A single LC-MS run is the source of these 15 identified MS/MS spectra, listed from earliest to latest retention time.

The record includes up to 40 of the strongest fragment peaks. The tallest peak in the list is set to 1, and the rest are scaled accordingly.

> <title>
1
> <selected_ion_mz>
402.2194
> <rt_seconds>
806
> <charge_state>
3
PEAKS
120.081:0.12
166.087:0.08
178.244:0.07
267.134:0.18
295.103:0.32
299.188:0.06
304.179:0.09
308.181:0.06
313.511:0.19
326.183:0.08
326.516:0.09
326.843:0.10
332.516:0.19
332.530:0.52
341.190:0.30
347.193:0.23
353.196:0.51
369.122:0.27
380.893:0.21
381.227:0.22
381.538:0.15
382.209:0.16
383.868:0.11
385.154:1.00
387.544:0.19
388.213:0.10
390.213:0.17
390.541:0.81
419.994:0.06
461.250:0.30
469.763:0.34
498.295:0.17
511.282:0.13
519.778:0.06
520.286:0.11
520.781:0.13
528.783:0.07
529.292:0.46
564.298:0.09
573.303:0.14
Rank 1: RRQRGFHTF
Certainty: 90%
PTMs: none | Theoretical neutral mass: 1203.6374 Da | Precursor mass error: -0.8 ppm | Protein match: AMP deaminase 2 (AMPD2, Q01433)
Peak labels: y_1 166.087 | y_2 267.134 | b_4++ 299.188 | b_7++ 469.763 | b_8++ 520.286 | b_7-NH3++ 461.250 | b_8-H2O++ 511.282 | immonium F 120.081

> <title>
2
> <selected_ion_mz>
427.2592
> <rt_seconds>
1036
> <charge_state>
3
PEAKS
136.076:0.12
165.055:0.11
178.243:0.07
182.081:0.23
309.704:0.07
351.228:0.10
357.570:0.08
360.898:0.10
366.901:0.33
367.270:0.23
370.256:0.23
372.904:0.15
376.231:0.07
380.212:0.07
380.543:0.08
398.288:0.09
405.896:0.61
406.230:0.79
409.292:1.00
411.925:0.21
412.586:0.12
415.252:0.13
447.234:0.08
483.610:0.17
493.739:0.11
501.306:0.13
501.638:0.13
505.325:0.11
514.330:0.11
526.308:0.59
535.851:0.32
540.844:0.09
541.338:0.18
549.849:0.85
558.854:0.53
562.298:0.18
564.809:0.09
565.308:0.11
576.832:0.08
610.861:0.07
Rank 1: RLKPTRKFAY
Certainty: 90%
PTMs: none | Theoretical neutral mass: 1278.7561 Da | Precursor mass error: -0.2 ppm | Protein match: Large ribosomal subunit protein uL13 (RPL13A, P40429)
Peak labels: y_1 182.081 | b_3 398.288 | b_8++ 514.330 | b_9++ 549.849 | b_8-H2O++ 505.325 | b_9-H2O++ 540.844 | b_9-NH3++ 541.338 | immonium Y 136.076

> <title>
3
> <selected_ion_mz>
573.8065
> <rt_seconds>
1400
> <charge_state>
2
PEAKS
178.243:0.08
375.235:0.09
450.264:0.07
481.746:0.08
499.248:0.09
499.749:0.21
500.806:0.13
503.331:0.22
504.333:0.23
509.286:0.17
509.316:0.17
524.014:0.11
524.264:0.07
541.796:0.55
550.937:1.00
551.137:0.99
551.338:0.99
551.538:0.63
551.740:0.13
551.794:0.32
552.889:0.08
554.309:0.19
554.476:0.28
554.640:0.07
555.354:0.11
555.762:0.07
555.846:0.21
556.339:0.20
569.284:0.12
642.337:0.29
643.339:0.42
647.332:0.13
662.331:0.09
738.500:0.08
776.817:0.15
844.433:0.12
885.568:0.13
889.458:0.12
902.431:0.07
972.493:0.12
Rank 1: TRLENMVQR
Certainty: 90%
PTMs: none | Theoretical neutral mass: 1145.5975 Da | Precursor mass error: +0.8 ppm | Protein match: Lysine-specific demethylase 2A (KDM2A, Q9Y2K7)
Peak labels: y_5 647.332 | y_7 889.458 | b_7 844.433 | b_8 972.493

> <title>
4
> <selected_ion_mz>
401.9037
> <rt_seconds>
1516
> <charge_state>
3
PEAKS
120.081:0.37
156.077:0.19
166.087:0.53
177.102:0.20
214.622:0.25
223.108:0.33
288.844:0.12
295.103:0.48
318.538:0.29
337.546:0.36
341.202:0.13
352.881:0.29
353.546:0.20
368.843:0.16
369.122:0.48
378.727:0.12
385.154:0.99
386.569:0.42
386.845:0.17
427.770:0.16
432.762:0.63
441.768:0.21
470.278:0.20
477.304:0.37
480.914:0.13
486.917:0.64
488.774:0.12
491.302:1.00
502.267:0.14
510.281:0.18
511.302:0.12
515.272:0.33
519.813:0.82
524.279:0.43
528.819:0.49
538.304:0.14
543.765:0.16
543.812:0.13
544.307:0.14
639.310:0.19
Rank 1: RRDVQKVVGF
Certainty: 90%
PTMs: none | Theoretical neutral mass: 1202.6884 Da | Precursor mass error: +0.7 ppm | Protein match: Protein transport protein Sec24C (SEC24C, P53992)
Peak labels: y_1 166.087 | y_2 223.108 | b_3++ 214.622 | b_7++ 441.768 | b_8++ 491.302 | b_9++ 519.813 | b_4-NH3 510.281 | b_7-H2O++ 432.762 | b_9-NH3++ 511.302 | immonium F 120.081

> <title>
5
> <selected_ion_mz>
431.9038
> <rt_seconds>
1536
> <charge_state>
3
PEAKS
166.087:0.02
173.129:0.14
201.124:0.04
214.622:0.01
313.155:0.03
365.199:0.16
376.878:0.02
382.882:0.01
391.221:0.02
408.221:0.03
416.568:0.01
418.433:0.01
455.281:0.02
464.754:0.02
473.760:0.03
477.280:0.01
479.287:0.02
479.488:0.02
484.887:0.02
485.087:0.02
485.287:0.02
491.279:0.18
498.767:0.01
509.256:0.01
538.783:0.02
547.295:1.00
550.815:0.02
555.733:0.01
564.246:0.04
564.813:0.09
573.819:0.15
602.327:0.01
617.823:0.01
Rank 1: SLPHRRPHFF
Certainty: 90%
PTMs: none | Theoretical neutral mass: 1292.6891 Da | Precursor mass error: +0.4 ppm | Protein match: Clusterin (CLU, P10909)
Peak labels: y_1 166.087 | y_2 313.155 | y_7++ 498.767 | y_8++ 547.295 | y_8+++ 365.199 | b_2 201.124 | b_8++ 491.279 | b_9++ 564.813 | y_8-NH3++ 538.783 | a_2 173.129 | int(PHR) 391.221

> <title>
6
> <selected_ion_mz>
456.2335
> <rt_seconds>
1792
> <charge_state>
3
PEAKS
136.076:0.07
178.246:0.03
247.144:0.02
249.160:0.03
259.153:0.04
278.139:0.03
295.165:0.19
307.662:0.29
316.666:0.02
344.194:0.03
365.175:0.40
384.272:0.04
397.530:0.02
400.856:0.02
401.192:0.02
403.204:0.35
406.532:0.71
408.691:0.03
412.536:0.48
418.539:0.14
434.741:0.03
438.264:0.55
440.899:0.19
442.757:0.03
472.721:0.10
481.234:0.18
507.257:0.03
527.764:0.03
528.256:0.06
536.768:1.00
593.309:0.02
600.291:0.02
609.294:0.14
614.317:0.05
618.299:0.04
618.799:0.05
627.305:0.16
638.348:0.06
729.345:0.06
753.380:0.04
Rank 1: RRWDDSQKYL
Certainty: 99%
PTMs: none | Theoretical neutral mass: 1365.6789 Da | Precursor mass error: -0.2 ppm | Protein match: Hsp90 co-chaperone Cdc37 (CDC37, Q16543)
Peak labels: y_2 295.165 | y_5 638.348 | y_6 753.380 | b_4 614.317 | b_4++ 307.662 | b_5 729.345 | b_5++ 365.175 | b_6++ 408.691 | b_7++ 472.721 | b_8++ 536.768 | b_9++ 618.299 | b_8-H2O++ 527.764 | b_8-NH3++ 528.256 | b_9-H2O++ 609.294 | int(SQK) 344.194 | int(SQKY) 507.257 | immonium Y 136.076 | b_9++ 13C 618.799

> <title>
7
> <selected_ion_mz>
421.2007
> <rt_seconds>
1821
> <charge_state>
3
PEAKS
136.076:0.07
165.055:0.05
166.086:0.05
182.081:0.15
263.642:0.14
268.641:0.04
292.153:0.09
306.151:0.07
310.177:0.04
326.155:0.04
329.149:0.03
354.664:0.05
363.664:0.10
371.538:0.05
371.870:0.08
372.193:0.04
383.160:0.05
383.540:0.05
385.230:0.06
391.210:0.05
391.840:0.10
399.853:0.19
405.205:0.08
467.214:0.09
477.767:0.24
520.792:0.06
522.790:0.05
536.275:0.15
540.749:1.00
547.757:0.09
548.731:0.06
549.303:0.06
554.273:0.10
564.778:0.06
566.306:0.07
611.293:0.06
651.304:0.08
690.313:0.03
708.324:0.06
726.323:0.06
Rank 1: SRFYGDLM(ox)EK
Certainty: 90%
PTMs: oxidation on M8 | Theoretical neutral mass: 1260.5809 Da | Precursor mass error: -0.5 ppm | Protein match: Probable ATP-dependent RNA helicase DDX23 (DDX23, Q9BUQ8)
Peak labels: y_4 536.275 | y_4++ 268.641 | y_5 651.304 | y_5++ 326.155 | y_6 708.324 | y_6++ 354.664 | b_3 391.210 | b_4 554.273 | b_5 611.293 | b_5++ 306.151 | b_6 726.323 | b_6++ 363.664 | y_6-H2O 690.313 | immonium Y 136.076

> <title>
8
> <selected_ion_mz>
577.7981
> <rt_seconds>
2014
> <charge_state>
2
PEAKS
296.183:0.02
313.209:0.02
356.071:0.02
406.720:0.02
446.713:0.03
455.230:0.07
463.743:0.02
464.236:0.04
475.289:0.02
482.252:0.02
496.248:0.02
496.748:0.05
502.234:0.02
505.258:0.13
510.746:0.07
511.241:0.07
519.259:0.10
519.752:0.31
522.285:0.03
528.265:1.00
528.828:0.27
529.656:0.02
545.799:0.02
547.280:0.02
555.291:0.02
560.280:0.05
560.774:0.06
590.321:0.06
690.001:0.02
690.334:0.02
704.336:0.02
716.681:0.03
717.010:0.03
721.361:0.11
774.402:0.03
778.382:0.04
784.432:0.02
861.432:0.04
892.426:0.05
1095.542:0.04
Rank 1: RRFFMGNQV
Certainty: 90%
PTMs: none | Theoretical neutral mass: 1153.5815 Da | Precursor mass error: +0.1 ppm | Protein match: X-ray repair cross-complementing protein 5 (XRCC5, P13010)
Peak labels: b_2 313.209 | b_7++ 455.230 | b_8++ 519.259 | b_2-NH3 296.183 | b_4-NH3 590.321 | b_5-NH3 721.361 | b_6-NH3 778.382 | b_7-NH3 892.426 | b_7-NH3++ 446.713 | b_8-NH3++ 510.746

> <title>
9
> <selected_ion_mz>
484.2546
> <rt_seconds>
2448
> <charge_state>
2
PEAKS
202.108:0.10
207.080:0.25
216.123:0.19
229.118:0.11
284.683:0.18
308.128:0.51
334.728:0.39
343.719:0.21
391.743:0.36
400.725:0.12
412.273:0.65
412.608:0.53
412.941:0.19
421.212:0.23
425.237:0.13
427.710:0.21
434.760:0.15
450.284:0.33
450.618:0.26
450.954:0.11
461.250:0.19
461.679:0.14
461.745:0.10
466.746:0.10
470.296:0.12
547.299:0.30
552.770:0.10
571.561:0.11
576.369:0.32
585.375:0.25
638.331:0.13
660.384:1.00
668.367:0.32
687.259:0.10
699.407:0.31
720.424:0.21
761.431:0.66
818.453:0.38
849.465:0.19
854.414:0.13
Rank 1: GRAYVITGM
Certainty: 99%
PTMs: none | Theoretical neutral mass: 966.4957 Da | Precursor mass error: -1.1 ppm | Protein match: Rab GTPase-activating protein 1-like (RABGAP1L, Q5R372)
Peak labels: y_2 207.080 | y_3 308.128 | y_4 421.212 | b_5 547.299 | b_6 660.384 | b_7 761.431 | b_8 818.453 | b_8-H2O++ 400.725

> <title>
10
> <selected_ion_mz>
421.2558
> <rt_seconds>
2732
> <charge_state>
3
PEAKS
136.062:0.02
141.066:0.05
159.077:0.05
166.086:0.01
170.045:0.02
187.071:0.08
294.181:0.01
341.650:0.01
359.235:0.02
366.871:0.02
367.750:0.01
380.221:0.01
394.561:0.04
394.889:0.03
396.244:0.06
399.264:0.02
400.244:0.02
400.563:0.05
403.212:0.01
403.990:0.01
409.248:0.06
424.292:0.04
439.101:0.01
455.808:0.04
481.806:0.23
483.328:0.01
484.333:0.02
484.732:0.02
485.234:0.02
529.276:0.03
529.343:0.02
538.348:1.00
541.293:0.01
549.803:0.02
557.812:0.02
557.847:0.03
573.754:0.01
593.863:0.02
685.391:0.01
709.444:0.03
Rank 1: GEIDLAKLKKF
Certainty: 99%
PTMs: none | Theoretical neutral mass: 1260.7442 Da | Precursor mass error: +1.1 ppm | Protein match: DNA replication licensing factor MCM5 (MCM5, P33992)
Peak labels: y_1 166.086 | y_2 294.181 | y_6++ 367.750 | y_7++ 424.292 | y_8++ 481.806 | y_9++ 538.348 | b_2 187.071 | y_6-NH3++ 359.235 | y_9-H2O++ 529.343 | y_10-H2O++ 593.863 | a_2 159.077

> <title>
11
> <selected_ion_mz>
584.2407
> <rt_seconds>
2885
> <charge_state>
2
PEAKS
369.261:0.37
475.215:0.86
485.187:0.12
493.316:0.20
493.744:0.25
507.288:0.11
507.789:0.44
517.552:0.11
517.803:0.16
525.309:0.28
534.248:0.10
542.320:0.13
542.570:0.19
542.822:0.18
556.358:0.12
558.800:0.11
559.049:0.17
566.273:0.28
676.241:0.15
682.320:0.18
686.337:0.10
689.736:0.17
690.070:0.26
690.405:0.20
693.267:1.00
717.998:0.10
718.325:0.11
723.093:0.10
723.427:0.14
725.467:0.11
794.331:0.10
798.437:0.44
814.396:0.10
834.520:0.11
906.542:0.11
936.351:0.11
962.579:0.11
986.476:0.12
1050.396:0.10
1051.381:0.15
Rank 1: NQMDGFDQNV
Certainty: 90%
PTMs: none | Theoretical neutral mass: 1166.4662 Da | Precursor mass error: +0.5 ppm | Protein match: 26S proteasome regulatory subunit 6B (PSMC4, P43686)
Peak labels: y_4 475.215 | y_7 794.331 | b_6 693.267 | b_8 936.351 | b_9 1050.396 | b_6-NH3 676.241

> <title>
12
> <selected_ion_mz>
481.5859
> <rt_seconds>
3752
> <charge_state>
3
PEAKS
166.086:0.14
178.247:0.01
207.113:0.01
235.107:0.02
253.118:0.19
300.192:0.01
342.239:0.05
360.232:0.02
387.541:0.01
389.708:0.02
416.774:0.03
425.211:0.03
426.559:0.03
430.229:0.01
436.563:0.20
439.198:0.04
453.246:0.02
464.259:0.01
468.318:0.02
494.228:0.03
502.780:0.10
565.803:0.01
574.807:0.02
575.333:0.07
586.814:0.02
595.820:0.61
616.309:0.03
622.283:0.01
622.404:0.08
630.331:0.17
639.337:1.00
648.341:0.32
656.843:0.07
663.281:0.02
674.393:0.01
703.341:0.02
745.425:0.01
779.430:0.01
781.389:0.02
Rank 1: GRFTIKSDVWSF
Certainty: 90%
PTMs: none | Theoretical neutral mass: 1441.7354 Da | Precursor mass error: +0.3 ppm
Peak labels: y_1 166.086 | y_2 253.118 | y_3 439.198 | b_5 575.333 | b_8++ 453.246 | b_9++ 502.780 | b_10++ 595.820 | b_11++ 639.337 | y_2-H2O 235.107 | b_10-H2O++ 586.814 | b_11-H2O++ 630.331 | int(KSDV) 430.229

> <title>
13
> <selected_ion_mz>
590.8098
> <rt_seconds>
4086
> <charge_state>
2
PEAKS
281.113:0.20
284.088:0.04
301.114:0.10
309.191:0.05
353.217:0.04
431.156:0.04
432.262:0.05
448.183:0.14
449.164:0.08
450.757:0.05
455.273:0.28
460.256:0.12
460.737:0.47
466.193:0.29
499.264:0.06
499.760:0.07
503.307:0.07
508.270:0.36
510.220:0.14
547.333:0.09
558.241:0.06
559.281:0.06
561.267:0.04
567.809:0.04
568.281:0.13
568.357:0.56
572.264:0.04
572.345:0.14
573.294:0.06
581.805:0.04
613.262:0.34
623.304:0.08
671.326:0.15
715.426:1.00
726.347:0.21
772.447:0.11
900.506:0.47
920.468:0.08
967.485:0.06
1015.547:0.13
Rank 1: GRLQLFGQDF
Certainty: 99%
PTMs: none | Theoretical neutral mass: 1179.6037 Da | Precursor mass error: +1.2 ppm | Protein match: Rho GTPase-activating protein 45 (ARHGAP45, Q92619)
Peak labels: y_2 281.113 | y_4 466.193 | y_5 613.262 | y_6 726.347 | y_8 967.485 | b_4 455.273 | b_5 568.357 | b_6 715.426 | b_7 772.447 | b_8 900.506 | b_8++ 450.757 | b_9++ 508.270 | y_4-H2O 448.183 | y_4-NH3 449.164 | b_9-H2O++ 499.264 | b_9-NH3++ 499.760 | parent-H2O++ 581.805 | int(GQD) 301.114

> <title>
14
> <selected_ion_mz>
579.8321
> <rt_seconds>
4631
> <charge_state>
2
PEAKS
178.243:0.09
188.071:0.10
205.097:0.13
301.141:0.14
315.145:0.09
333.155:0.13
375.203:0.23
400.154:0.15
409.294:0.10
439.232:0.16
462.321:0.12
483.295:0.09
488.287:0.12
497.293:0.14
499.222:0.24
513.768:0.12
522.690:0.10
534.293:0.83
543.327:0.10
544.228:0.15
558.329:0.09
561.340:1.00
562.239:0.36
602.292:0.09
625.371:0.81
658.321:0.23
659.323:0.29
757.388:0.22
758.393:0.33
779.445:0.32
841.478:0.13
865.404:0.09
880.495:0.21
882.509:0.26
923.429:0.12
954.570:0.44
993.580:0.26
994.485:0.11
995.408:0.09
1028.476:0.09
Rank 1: LYNKFITLF
Certainty: 90%
Not ruled out: KEYIPPLIW (prob. 5%)
PTMs: none | Theoretical neutral mass: 1157.6485 Da | Precursor mass error: +1.0 ppm | Protein match: AMSH-like protease (STAMBPL1, Q96FJ0)
Peak labels for the leading candidate: y_7 882.509 | b_6 779.445 | b_7 880.495 | b_8 993.580 | b_8++ 497.293 | b_8-H2O++ 488.287

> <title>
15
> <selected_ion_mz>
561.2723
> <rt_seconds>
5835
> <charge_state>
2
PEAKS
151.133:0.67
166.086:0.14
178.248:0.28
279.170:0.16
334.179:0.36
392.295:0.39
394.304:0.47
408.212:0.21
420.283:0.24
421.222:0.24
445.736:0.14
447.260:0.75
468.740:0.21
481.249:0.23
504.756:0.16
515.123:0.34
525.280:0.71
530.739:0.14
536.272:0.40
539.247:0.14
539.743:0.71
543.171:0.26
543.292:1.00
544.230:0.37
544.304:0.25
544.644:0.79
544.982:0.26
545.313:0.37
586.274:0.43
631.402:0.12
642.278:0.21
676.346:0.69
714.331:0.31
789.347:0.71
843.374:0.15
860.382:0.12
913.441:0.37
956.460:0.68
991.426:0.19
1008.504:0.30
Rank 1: DELDIQELF
Certainty: 99%
PTMs: none | Theoretical neutral mass: 1120.5288 Da | Precursor mass error: +1.1 ppm | Protein match: Erythroid differentiation-related factor 1 (EDRF1, Q3B7T1)
Peak labels: y_1 166.086 | y_2 279.170 | y_3 408.212 | y_4 536.272 | b_5 586.274 | b_6 714.331 | b_7 843.374 | b_8 956.460

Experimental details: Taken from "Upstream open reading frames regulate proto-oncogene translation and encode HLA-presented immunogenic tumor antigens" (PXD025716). This one is from Homo sapiens. The sample: material: CD34-enriched hematopoietic progenitor cells from mobilized blood; clinical group: benign (no hematological malignancy); extract: HLA class I peptides (W6/32 immunoaffinity); method: nano-LC-MS/MS, Orbitrap Fusion Lumos, CID, positive. The peptides were not produced by a protease digestion step. Spectra were acquired by CID fragmentation.